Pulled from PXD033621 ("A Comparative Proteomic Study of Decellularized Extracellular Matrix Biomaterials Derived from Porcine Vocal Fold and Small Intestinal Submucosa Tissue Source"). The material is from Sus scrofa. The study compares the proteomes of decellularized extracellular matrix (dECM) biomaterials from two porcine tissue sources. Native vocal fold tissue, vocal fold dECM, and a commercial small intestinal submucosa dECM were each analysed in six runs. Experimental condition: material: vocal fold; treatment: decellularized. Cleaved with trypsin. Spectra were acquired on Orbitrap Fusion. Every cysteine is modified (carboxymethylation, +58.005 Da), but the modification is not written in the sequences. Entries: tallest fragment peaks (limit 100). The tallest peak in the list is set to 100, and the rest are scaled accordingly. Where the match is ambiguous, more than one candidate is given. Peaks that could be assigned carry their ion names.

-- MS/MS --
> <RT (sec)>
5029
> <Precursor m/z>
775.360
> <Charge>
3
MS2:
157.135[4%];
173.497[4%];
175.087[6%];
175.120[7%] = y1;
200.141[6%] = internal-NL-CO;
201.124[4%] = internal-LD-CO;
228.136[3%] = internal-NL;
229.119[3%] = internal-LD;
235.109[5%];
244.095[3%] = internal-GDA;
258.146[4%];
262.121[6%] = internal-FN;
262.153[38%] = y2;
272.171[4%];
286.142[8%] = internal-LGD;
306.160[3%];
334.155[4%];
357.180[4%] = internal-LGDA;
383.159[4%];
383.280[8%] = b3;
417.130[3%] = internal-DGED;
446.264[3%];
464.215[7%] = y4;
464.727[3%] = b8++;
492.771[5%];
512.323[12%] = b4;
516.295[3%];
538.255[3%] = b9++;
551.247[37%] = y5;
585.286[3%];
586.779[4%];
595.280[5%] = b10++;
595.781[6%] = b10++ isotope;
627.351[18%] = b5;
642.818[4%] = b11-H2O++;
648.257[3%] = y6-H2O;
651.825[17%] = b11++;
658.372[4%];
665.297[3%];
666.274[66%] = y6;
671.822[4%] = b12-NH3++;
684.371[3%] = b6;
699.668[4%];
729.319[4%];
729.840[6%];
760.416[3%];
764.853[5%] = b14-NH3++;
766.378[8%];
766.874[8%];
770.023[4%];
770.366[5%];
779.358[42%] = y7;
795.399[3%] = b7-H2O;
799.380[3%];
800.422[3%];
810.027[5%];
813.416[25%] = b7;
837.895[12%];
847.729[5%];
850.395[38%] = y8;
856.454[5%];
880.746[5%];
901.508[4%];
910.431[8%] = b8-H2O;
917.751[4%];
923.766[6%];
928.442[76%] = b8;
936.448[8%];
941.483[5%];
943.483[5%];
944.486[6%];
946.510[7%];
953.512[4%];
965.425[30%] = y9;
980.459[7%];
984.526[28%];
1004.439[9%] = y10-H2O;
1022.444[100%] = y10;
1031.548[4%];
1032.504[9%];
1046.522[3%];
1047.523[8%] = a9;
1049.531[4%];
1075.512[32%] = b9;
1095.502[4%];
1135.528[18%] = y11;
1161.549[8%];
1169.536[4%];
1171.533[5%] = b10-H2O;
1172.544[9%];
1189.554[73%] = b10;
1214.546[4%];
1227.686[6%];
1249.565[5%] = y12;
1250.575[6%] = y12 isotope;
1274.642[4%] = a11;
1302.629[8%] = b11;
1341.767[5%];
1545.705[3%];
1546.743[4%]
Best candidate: RLLEDGEDFNLGDALDSSN(deam)SR
Confidence: 99%
Molecular formula: C95H150N28O40 | Share of listed intensity explained: 72% | Cleavages seen: 17 of 20 | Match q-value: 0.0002 | Protein match: Keratin 18 (KRT18, A0A5G2RBD3) | Taxon: Sus scrofa | Observed mass: 2323.058 Da